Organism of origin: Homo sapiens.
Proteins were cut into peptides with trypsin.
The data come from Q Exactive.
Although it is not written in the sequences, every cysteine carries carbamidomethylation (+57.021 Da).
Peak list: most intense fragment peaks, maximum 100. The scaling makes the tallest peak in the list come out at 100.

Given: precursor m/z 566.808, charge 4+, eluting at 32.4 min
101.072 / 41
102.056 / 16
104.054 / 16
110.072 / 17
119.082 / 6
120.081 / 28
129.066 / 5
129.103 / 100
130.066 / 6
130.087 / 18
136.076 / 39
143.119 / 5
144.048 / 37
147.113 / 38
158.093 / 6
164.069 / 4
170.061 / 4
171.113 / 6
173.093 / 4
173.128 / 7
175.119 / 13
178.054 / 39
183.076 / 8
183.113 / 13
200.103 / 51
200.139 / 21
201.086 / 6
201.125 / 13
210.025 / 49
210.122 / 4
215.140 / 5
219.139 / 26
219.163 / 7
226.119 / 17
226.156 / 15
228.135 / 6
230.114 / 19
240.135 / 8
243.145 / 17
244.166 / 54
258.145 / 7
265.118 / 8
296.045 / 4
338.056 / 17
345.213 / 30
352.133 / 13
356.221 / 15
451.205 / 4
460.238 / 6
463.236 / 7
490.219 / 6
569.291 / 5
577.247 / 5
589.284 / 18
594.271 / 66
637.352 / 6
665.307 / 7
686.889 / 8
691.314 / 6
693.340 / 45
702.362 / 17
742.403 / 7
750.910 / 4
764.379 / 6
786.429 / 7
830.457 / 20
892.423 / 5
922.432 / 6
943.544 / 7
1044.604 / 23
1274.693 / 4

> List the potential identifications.
1. NKYGMVAQVTQTLKLEDTPK: 0.90

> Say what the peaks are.
ion	m/z
Q immonium	101.072
E immonium	102.056
M immonium	104.054
y1-H2O	129.103
y1-NH3	130.087
Y immonium	136.076
int VA-CO	143.119
y1	147.113
int VA	171.113
int VT-CO	173.128
int VT-H2O	183.113
int AQ	200.103
int QV-CO	200.139
int VT	201.125
int TL	215.140
b2-NH3	226.119
y2-H2O	226.156
int QV	228.135
int TQ	230.114
b2	243.145
y2	244.166
y3	345.213
int YGM	352.133
y4	460.238
b4	463.236
b5-NH3	577.247
y5	589.284
b5	594.271
y11++	637.352
y12++	686.889
b6	693.340
y6	702.362
y13-NH3++	742.403
y13++	750.910
b7	764.379
y14++	786.429
y7	830.457
b8	892.423
y8	943.544
y9	1044.604

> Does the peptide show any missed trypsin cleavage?
n = 2; after K2 and K14.

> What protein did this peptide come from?
Apolipoprotein B-100 (APOB, P04114), residues 274 to 293.